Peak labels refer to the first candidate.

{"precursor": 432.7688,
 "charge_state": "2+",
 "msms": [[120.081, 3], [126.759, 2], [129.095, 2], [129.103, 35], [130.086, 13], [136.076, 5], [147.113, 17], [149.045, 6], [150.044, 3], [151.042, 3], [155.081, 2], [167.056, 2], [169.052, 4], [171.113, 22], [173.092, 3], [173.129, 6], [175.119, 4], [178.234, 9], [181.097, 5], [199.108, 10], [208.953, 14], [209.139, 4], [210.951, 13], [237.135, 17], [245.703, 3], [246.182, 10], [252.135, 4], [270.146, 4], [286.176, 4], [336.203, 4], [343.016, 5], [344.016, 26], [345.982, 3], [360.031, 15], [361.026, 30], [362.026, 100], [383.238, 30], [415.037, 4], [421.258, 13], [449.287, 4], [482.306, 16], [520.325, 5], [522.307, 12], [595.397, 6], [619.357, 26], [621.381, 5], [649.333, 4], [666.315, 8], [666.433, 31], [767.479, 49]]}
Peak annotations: 129.103 y1-H2O | 130.086 y1-NH3 | 147.113 y1 | 171.113 a2 | 181.097 b2-H2O | 199.108 b2 | 246.182 y2 | 252.135 b3-H2O | 270.146 b3 | 286.176 int(TAL) | 336.203 int(VHV) | 383.238 y3 | 421.258 int(ALVH) | 449.287 int(LVHV) | 595.397 y5 | 619.357 b6 | 666.433 y6 | 767.479 y7
Putative peptide: PTALVHVK, probability 0.99
Mods: none
Protein match: Protein D2-like isoform X1 (LOC113503210, A0A7E5WJL8)
Residues: 52-59
Protein's organism: Trichoplusia ni
Precursor neutral mass: 863.523 Da
Peptide ends: one end was not made by the enzyme
Residues whose order the peaks leave open: L4-V5

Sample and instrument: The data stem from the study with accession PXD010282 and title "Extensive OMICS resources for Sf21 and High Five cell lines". The study's record names Spodoptera frugiperda and Trichoplusia ni. Recorded for this sample: strain: High Five; material: cells; extract: tryptic peptides, high pH reversed-phase prefractionated; method: MaxQuant Andromeda peak list, HCD FTMS. The peptides come from proteins digested with trypsin. Where isotope peaks gave a fragment's charge, it was converted to its singly charged m/z.